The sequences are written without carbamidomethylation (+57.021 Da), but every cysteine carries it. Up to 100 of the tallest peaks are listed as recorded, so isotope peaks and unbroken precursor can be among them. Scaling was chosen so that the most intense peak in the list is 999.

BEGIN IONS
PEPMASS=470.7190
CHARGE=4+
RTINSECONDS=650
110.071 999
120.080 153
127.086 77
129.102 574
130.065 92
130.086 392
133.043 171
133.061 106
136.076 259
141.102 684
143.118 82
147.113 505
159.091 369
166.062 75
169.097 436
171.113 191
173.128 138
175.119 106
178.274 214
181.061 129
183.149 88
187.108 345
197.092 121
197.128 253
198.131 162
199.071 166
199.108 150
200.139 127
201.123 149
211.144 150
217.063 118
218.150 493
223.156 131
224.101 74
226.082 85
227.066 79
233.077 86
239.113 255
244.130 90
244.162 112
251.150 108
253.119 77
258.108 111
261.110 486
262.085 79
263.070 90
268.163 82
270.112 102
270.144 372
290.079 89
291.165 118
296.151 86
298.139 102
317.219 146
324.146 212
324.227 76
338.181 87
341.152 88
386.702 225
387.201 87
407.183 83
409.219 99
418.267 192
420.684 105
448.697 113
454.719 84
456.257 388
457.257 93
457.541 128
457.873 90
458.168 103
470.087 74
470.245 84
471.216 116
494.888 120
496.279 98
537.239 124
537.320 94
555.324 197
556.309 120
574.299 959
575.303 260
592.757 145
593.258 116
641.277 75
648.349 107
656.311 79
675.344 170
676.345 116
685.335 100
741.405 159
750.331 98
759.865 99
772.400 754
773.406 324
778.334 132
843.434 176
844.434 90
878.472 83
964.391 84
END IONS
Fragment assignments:
immonium H: 110.071
y1-H2O+: 129.102
y1-NH3+: 130.086
immonium C(cam): 133.043
y1+: 147.113
immonium W: 159.091
b2-CH4SO+: 199.071
y2-H2O+: 200.139
y2-NH3+: 201.123
y2+: 218.150
b2+: 263.070
b3-CH4SO+: 298.139
y3+: 317.219
int HTV: 338.181
int HTVA: 409.219
y4+: 418.267
precursor-CH4SO++++: 454.719
b4-CH4SO+: 458.168
y8++: 496.279
y5-H2O+: 537.320
y5+: 555.324
y6+: 741.405
y12++: 759.865
y7+: 878.472
Sequences that fit:
- M(ox)DVCETHLHWHTVAK (99%)
Mods: oxidation on M1 | Molecular formula: C81H122N24O24S2 | Calculated mass: 1878.8505 Da | Precursor error: -1.9 ppm | Explained intensity: 30% | Source protein: Amyloid-beta precursor protein (APP, P05067) | Neutral mass: 1878.847 Da

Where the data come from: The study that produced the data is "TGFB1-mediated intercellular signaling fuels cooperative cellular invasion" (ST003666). Sample: Homo sapiens. Conditions of this sample: material: conditioned medium; strain: follower subpopulation. The enzyme used for digestion was trypsin. Precursors were fragmented using HCD; instrument: Thermo Orbitrap Fusion Lumos Tribrid.